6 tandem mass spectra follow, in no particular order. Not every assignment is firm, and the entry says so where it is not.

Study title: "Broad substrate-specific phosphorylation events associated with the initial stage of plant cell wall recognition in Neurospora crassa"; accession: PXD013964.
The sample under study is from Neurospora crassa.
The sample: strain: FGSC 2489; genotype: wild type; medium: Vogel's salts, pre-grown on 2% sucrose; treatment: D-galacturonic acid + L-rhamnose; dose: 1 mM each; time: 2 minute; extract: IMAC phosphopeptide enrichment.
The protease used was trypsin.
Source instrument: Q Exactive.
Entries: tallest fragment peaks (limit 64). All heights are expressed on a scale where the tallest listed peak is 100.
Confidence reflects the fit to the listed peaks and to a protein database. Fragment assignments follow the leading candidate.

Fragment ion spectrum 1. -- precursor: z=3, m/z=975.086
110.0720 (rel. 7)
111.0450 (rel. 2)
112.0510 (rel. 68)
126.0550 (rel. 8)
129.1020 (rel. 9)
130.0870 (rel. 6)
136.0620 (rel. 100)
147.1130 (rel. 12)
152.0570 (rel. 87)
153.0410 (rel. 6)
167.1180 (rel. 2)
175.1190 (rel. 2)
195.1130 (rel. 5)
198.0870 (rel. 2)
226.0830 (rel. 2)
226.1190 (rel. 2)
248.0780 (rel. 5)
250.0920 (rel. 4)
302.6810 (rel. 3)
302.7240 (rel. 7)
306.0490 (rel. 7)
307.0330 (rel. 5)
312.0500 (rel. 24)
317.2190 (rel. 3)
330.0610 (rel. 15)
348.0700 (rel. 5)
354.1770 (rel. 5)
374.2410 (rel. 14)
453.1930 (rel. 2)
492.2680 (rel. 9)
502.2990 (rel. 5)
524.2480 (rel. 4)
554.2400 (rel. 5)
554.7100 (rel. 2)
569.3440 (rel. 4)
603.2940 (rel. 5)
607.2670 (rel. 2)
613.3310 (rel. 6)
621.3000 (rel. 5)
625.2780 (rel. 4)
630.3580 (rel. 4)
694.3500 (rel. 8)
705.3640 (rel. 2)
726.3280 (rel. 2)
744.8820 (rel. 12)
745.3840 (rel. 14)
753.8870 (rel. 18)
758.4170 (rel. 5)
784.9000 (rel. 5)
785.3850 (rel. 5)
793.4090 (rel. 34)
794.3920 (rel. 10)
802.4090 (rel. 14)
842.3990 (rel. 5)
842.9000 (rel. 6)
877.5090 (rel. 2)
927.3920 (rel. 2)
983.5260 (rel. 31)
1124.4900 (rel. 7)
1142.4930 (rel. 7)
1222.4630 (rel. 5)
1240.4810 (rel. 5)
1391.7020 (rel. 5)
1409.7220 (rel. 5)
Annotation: 147.11 -> y1; 317.22 -> y3; 374.24 -> y4; 502.30 -> y5; 630.36 -> y6; 758.42 -> y7; 983.53 -> y9; 492.27 -> y9^2+; 842.40 -> y15^2+; 129.10 -> y1-H2O; 130.09 -> y1-NH3; 613.33 -> y6-NH3; 1391.70 -> y13-H3PO4; 744.88 -> y14-H3PO4^2+; 793.41 -> y15-H3PO4^2+; 453.19 -> b4-H3PO4; 554.24 -> b5-H3PO4; 625.28 -> b6-H3PO4; 726.33 -> b7-H3PO4; 927.39 -> b9-H3PO4; 554.71 -> b10-H2O^2+; 1142.49 -> b11-H3PO4; 1222.46 -> b11-H2O; 354.18 -> internal-QPQ; 110.07 -> H immonium; 745.38 -> y14-H3PO4^2+ 13C; 842.90 -> y15^2+ 13C
Candidates, best first:
- T[+79.9663]MTHTATSNTNPPPS[+79.9663]NQPQQQQGGIK 15%
- TMTHTATS[+79.9663]NTNPPPS[+79.9663]NQPQQQQGGIK 15%
- TMTHT[+79.9663]ATSNTNPPPS[+79.9663]NQPQQQQGGIK 15%
- TMT[+79.9663]HTATSNTNPPPS[+79.9663]NQPQQQQGGIK 15%
The fragments leave the site open.

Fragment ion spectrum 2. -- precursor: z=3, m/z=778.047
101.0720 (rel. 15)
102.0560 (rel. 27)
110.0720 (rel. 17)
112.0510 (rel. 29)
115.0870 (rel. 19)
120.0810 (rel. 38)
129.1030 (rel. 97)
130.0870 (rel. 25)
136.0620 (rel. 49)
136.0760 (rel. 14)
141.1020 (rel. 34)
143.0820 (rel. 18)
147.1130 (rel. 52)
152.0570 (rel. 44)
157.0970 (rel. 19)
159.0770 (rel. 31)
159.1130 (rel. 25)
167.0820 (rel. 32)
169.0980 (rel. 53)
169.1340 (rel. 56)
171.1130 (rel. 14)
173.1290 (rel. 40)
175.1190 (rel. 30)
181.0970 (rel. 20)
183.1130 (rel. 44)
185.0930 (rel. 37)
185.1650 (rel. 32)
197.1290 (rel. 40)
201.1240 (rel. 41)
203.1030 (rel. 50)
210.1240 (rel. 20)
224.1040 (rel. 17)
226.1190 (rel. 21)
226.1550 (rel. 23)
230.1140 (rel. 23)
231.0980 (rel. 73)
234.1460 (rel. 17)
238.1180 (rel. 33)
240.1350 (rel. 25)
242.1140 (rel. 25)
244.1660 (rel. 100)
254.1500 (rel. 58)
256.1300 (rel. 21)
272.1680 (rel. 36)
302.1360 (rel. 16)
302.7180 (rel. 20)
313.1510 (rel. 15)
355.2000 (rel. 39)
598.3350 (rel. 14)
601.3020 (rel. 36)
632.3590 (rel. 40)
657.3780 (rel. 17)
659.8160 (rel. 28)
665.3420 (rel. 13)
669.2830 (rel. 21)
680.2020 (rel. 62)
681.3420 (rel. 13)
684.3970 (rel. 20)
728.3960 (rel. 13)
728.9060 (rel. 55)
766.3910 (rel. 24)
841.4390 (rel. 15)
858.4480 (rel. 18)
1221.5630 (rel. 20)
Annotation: 147.11 -> y1; 665.34 -> y7; 766.39 -> y8; 231.10 -> b2; 302.14 -> b3; 129.10 -> y1-H2O; 130.09 -> y1-NH3; 203.10 -> a2; 101.07 -> Q immonium; 102.06 -> E immonium
Candidates, best first:
- TEAPVLSASQSKSS[+79.9663]LTSGSSSIK 25%
- TEAPVLSASQSKS[+79.9663]SLTSGSSSIK 15%
- TEAPVLSASQS[+79.9663]KSSLTSGSSSIK 5%
The fragments leave the site open.

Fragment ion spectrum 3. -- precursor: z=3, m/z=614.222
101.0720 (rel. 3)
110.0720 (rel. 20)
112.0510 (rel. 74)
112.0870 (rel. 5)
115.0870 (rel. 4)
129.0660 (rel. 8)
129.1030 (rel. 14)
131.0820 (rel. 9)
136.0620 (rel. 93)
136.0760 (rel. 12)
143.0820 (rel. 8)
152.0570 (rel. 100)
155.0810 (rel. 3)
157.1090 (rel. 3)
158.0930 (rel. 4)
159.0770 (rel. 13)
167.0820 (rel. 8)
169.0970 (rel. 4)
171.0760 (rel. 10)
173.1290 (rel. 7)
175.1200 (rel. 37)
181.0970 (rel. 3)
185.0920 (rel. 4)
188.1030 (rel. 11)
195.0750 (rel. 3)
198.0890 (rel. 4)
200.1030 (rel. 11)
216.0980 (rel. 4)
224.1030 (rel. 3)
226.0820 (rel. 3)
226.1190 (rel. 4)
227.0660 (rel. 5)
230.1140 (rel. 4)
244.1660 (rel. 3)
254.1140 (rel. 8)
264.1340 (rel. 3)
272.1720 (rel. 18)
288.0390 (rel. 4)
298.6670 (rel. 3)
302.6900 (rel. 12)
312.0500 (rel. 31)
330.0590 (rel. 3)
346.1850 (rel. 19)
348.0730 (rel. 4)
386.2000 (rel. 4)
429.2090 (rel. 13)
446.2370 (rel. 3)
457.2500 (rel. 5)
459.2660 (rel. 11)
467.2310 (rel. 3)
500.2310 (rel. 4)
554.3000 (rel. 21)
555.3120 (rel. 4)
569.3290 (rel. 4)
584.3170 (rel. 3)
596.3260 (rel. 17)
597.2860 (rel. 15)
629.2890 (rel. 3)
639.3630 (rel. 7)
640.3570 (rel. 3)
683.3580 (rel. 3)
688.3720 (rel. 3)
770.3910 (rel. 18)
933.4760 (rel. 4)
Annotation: 175.12 -> y1; 346.19 -> y3; 459.27 -> y4; 596.33 -> y5; 298.67 -> y5^2+; 683.36 -> y6; 770.39 -> y7; 467.23 -> y8^2+; 216.10 -> b2; 157.11 -> y1-H2O; 158.09 -> y1-NH3; 198.09 -> b2-H2O; 188.10 -> a2; 110.07 -> H immonium; 112.09 -> R-NH3 immonium; 136.08 -> Y immonium
Candidates, best first:
- NTGDS[+79.9663]GS[+79.9663]EYSSHIGNR 65%
- NT[+79.9663]GDS[+79.9663]GSEYSSHIGNR 20%
- NT[+79.9663]GDSGS[+79.9663]EYSSHIGNR 10%
The fragments leave the site open.

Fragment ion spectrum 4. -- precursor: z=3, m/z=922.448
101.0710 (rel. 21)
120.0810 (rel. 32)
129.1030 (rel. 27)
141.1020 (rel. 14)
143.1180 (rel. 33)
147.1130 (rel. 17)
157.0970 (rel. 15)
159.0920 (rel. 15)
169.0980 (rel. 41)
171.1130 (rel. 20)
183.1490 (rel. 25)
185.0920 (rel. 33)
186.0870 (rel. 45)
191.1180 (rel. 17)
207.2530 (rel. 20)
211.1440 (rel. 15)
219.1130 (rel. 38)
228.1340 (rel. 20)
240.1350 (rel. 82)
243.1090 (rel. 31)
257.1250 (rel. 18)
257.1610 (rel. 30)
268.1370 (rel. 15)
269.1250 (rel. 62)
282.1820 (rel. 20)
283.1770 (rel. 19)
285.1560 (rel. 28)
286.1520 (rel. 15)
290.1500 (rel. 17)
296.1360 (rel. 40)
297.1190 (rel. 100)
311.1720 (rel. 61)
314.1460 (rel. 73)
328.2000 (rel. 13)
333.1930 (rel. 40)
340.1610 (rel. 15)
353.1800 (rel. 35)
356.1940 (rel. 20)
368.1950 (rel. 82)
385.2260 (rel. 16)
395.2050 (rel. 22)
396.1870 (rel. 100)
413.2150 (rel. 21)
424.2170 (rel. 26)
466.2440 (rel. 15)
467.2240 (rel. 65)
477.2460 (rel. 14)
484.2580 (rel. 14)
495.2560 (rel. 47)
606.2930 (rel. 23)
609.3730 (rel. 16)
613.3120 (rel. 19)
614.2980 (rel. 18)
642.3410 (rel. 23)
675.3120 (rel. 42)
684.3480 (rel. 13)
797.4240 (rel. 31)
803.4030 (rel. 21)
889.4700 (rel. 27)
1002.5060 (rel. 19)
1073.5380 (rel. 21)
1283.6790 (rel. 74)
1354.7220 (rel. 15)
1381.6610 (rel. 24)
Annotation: 147.11 -> y1; 333.19 -> y2; 606.29 -> y5; 1381.66 -> y12; 186.09 -> b2; 243.11 -> b3; 314.15 -> b4; 413.22 -> b5; 129.10 -> y1-H2O; 675.31 -> y6-H3PO4; 803.40 -> y7-H3PO4; 1002.51 -> y9-H3PO4; 1073.54 -> y10-H3PO4; 1283.68 -> y12-H3PO4; 642.34 -> y12-H3PO4^2+; 1354.72 -> y13-H3PO4; 797.42 -> y16-H3PO4^2+; 889.47 -> y18-H3PO4^2+; 296.14 -> b4-H2O; 297.12 -> b4-NH3; 395.21 -> b5-H2O; 396.19 -> b5-NH3; 466.24 -> b6-H2O; 467.22 -> b6-NH3; 613.31 -> b7-H2O; 614.30 -> b7-NH3; 684.35 -> b8-H2O; 101.07 -> a1; 286.15 -> a4; 141.10 -> internal-PA-CO; 143.12 -> internal-AV-CO; 157.10 -> internal-PS-CO; 169.10 -> internal-PA; 171.11 -> internal-AV; 183.15 -> internal-PI-CO; 185.09 -> internal-PS; 191.12 -> internal-AF-CO; 211.14 -> internal-PI; 219.11 -> internal-AF; 228.13 -> internal-GAV; 240.14 -> internal-PAA; 257.16 -> internal-QK; 282.18 -> internal-API; 285.16 -> internal-GGAV; 290.15 -> internal-AFA; 311.17 -> internal-PAAA; 328.20 -> internal-AQK; 353.18 -> internal-PSPA; 424.22 -> internal-PSPAA; 495.26 -> internal-PSPAAA; 609.37 -> internal-PIAAQK; 120.08 -> F immonium; 159.09 -> W immonium
Candidates, best first:
- QGGAVAFASTPSPAAAPIAAQKS[+79.9663]GSEWK 75%
- QGGAVAFASTPSPAAAPIAAQKSGS[+79.9663]EWK 20%
The fragments leave the site open.

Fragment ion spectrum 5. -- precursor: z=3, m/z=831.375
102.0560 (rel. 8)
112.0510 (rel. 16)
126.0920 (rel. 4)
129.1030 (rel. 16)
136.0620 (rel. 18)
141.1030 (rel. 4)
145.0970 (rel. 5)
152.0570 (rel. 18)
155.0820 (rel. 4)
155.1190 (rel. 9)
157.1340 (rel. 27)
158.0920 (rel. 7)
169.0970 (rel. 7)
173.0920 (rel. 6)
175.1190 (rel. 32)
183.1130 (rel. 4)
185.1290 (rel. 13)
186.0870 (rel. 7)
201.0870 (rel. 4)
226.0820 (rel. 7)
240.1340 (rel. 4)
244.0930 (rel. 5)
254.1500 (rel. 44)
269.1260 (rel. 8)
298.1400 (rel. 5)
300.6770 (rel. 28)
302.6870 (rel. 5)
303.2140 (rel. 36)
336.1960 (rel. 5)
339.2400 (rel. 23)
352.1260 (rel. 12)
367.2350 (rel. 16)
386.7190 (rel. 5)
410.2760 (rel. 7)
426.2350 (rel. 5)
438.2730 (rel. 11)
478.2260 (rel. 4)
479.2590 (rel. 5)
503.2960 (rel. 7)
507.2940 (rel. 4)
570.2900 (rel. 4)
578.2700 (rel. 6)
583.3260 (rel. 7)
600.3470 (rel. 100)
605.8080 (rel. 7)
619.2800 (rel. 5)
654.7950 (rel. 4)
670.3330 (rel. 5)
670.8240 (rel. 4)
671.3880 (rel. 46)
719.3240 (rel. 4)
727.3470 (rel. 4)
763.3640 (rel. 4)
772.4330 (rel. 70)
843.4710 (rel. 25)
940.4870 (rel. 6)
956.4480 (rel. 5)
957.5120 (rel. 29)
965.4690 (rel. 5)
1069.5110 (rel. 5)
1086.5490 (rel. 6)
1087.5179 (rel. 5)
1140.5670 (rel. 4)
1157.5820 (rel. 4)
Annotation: 175.12 -> y1; 303.21 -> y2; 503.30 -> y4; 600.35 -> y5; 300.68 -> y5^2+; 671.39 -> y6; 336.20 -> y6^2+; 772.43 -> y7; 386.72 -> y7^2+; 843.47 -> y8; 957.51 -> y9; 479.26 -> y9^2+; 1086.55 -> y10; 1157.58 -> y11; 185.13 -> b2; 352.13 -> b3; 158.09 -> y1-NH3; 583.33 -> y5-NH3; 940.49 -> y9-NH3; 1140.57 -> y11-NH3; 570.29 -> y11-H2O^2+; 965.47 -> y20-H3PO4^2+; 254.15 -> b3-H3PO4; 367.24 -> b4-H3PO4; 438.27 -> b5-H3PO4; 619.28 -> b13-H3PO4^2+; 654.80 -> b14-H3PO4^2+; 719.32 -> b15-H3PO4^2+; 157.13 -> a2; 141.10 -> internal-AP-CO; 145.10 -> internal-AT-CO; 155.08 -> internal-AT-H2O; 169.10 -> internal-AP; 173.09 -> internal-AT; 186.09 -> internal-NA; 201.09 -> internal-AE; 226.08 -> internal-EN-H2O; 240.13 -> internal-APA; 244.09 -> internal-EN; 298.14 -> internal-PAE; 426.24 -> internal-PAEK; 102.06 -> E immonium
Candidates, best first:
- ALS[+79.9663]LAS[+79.9663]TKGGSSDAENATAPAEKR 25%
- ALS[+79.9663]LASTKGGSS[+79.9663]DAENATAPAEKR 25%
- ALS[+79.9663]LASTKGGS[+79.9663]SDAENATAPAEKR 25%
- ALS[+79.9663]LAST[+79.9663]KGGSSDAENATAPAEKR 20%
The fragments leave the site open.

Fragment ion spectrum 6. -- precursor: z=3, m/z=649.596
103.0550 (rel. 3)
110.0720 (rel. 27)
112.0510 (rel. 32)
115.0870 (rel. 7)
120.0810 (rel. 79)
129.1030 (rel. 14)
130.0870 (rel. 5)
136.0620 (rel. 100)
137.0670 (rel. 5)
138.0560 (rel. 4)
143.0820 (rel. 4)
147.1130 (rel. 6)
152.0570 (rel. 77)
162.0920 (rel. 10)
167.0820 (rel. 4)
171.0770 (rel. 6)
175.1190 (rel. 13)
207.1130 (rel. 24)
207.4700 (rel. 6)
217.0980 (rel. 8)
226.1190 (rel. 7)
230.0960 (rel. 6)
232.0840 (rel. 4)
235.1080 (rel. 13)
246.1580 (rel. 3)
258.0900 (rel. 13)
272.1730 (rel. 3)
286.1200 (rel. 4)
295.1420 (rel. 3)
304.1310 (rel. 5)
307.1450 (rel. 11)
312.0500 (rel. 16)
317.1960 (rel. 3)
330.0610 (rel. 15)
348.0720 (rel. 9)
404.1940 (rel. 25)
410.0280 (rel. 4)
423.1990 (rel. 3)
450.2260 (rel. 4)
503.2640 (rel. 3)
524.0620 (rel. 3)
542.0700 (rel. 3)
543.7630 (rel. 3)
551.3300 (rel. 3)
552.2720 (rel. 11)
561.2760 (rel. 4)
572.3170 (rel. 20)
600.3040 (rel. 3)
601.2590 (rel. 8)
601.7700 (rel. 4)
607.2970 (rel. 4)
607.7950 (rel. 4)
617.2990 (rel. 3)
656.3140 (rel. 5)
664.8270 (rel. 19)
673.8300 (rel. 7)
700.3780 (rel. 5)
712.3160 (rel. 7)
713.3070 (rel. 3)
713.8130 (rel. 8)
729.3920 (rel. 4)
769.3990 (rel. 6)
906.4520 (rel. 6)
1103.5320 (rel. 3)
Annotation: 175.12 -> y1; 246.16 -> y2; 317.20 -> y3; 572.32 -> y6; 700.38 -> y7; 235.11 -> b2; 769.40 -> y8-H3PO4; 906.45 -> y9-H3PO4; 561.28 -> y11-H3PO4^2+; 601.26 -> y11-H2O^2+; 673.83 -> y13-H3PO4^2+; 713.81 -> y13-H2O^2+; 217.10 -> b2-H2O; 304.13 -> b3-H2O; 207.11 -> a2; 110.07 -> H immonium; 120.08 -> F immonium
Candidates, best first:
- FSST[+79.9663]PQSQHS[+79.9663]QPASAAR 35%
- FSSTPQS[+79.9663]QHS[+79.9663]QPASAAR 30%
- FSS[+79.9663]TPQSQHS[+79.9663]QPASAAR 25%
The fragments leave the site open.